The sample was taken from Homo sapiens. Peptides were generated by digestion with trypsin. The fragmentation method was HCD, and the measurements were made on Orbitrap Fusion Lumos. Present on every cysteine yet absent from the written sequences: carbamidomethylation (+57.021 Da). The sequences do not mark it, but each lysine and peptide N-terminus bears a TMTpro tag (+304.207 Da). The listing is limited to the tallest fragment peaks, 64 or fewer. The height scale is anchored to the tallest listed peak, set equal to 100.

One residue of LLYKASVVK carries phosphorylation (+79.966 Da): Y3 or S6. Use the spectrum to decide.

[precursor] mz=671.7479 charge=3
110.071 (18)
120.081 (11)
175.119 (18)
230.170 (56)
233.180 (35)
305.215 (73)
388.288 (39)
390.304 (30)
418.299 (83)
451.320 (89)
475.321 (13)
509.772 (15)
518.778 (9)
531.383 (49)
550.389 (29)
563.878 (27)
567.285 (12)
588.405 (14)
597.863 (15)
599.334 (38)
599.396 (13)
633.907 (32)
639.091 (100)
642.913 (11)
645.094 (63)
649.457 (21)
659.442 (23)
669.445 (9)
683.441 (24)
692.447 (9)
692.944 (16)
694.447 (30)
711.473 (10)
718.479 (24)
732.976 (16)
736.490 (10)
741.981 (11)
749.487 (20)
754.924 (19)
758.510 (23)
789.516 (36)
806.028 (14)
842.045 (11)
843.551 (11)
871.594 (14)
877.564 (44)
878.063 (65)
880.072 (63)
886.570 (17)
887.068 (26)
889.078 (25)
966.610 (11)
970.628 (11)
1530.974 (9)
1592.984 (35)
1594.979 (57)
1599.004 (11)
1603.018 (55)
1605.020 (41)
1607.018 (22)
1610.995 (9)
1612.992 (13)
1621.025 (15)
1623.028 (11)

The site turns out to be S6: LLYKAS[+79.9663]VVK. Modification at S6 explains b4(2+) at 563.878, b5(2+) at 599.396 and b3 at 694.447; modification at Y3 does not.

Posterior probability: 0.99
Assigned peaks: 451.320 -> y1, 550.389 -> y2, 649.457 -> y3, 418.299 -> b1, 531.383 -> b2, 694.447 -> b3, 563.878 -> b4(2+), 599.396 -> b5(2+), 718.479 -> y4-98, 789.516 -> y5-98, 692.944 -> y7-98(2+), 749.487 -> y8-98(2+), 633.907 -> b6-98(2+), 683.441 -> b7-98(2+), 732.976 -> b8-98(2+), 390.304 -> a1, 639.091 -> precursor-98(3+), 305.215 -> intact tag